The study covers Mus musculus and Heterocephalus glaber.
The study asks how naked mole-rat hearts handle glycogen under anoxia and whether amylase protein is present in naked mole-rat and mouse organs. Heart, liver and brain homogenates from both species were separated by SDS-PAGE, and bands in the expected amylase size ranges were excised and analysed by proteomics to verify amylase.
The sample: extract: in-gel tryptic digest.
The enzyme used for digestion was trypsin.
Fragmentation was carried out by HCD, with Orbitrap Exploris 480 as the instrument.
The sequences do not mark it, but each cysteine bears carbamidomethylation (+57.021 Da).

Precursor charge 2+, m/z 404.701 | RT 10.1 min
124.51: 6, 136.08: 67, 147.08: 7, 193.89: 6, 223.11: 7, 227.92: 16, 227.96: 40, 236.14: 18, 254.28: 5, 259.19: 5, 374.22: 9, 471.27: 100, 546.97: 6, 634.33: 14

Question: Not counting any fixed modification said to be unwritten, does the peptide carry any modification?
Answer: No reportable modification.

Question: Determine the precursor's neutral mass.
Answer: The expression (m/z − 1.00728) × 2 evaluates to 807.387 Da.

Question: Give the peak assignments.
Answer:
mz,ion
374.22,y3
471.27,y4
236.14,y4++
634.33,y5
147.08,a2
136.08,immonium Y

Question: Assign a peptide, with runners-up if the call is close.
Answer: SSYPAQR
How sure: very high, 98%

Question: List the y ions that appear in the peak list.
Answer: y3, y4 and y5.